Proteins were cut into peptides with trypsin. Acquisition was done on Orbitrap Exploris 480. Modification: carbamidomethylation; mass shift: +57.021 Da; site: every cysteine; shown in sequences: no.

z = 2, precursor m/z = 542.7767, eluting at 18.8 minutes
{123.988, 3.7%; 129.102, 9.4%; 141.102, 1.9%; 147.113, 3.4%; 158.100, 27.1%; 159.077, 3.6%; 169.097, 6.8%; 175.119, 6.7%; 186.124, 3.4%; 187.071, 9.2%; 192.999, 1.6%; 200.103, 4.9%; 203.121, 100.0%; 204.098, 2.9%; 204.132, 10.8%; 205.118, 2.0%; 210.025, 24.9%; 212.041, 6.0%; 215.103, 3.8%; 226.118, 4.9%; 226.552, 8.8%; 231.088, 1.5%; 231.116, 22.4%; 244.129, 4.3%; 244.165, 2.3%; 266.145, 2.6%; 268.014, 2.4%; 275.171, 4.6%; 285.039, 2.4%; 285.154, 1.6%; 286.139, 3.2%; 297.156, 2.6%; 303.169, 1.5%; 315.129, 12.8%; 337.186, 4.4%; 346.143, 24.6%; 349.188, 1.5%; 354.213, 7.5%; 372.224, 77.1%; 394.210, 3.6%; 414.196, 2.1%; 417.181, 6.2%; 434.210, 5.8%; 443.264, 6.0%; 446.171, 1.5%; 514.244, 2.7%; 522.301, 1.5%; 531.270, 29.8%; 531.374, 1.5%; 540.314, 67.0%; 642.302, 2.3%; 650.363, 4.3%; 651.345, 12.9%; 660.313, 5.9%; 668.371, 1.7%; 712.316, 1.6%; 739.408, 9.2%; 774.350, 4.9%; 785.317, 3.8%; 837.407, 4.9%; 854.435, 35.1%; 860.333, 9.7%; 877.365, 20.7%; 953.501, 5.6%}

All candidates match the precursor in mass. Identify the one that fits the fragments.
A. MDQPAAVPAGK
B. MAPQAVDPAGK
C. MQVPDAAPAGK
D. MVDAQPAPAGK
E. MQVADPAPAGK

D, which is MVDAQPAPAGK.

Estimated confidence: confident
Annotation:
203.121: a2
372.224: y4
540.314: y6
854.435: y9
346.143: b3
231.116: b2
651.345: y7-17
315.129: int(DAQ)
204.132: y2
129.102: y1-18
187.071: int(DA)
739.408: y8
354.213: y4-18
169.097: int(PA)
417.181: b4
443.264: y5
953.501: y10
837.407: y9-17
226.118: int(QP)
200.103: int(AQ)
275.171: y3
337.186: int(PAPA)
215.103: int(VD)
159.077: int(DA-28)
394.210: int(QPAP)
147.113: y1
186.124: y2-18
286.139: int(VDA)
297.156: int(AQP)
414.196: int(VDAQ)
141.102: int(PA-28)
668.371: y7